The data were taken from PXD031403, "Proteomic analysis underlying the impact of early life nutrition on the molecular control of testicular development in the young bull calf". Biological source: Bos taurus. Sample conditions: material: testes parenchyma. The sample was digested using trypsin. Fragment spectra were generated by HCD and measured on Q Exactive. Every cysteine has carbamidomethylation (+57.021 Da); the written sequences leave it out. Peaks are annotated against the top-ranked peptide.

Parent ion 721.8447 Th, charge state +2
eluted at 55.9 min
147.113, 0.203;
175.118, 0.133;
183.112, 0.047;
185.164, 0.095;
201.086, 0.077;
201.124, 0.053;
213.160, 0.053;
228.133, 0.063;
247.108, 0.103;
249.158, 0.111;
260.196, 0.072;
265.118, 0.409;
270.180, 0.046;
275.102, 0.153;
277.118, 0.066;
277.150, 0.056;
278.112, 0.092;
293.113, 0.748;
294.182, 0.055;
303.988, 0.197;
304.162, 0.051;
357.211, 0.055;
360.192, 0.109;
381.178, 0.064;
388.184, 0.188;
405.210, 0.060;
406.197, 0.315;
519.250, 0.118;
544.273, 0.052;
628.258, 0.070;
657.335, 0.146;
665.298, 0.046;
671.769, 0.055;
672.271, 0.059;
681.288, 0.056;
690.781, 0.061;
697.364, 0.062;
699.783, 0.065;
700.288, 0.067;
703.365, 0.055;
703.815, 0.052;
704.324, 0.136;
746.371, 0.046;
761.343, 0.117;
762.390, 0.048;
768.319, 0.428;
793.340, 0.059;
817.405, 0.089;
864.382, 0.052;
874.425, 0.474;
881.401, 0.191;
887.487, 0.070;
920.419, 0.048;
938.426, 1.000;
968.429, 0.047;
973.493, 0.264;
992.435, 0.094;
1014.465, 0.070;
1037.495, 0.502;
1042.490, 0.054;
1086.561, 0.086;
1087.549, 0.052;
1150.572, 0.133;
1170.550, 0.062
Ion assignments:
* 175.118 = y1+ +R
* 304.162 = y2+ +E
* 405.210 = y3+ +T
* 681.288 = y5+ +M(ox)E
* 768.319 = y6+ +S
* 881.401 = y7+ +L
* 938.426 = y8+ +G
* 1037.495 = y9+ +V
* 519.250 = y9++
* 1150.572 = y10+ +I
* 293.113 = b2+ +EY
* 406.197 = b3+ +I
* 704.324 = y6-CH4SO+
* 817.405 = y7-CH4SO+
* 864.382 = y7-NH3+
* 874.425 = y8-CH4SO+
* 920.419 = y8-H2O+
* 973.493 = y9-CH4SO+
* 275.102 = b2-H2O+
* 388.184 = b3-H2O+
* 544.273 = b5-H2O+
* 265.118 = a2+
* 183.112 = internal-LS-H2O
* 185.164 = internal-IV-CO
* 201.124 = internal-LS
* 213.160 = internal-IV
* 270.180 = internal-IVG
* 357.211 = internal-VGLS
Candidate: EYIVGLSM(ox)ETER, secure, 99%
Modified residues: oxidation on M8
Molecular formula: C61H99N15O23S
Intensity explained: 68%
Backbone bonds with an ion: 9 of 11
Protein match: Coatomer subunit alpha (COPA, Q27954)
Protein positions: 1059-1070
Observed mass: 1441.675 Da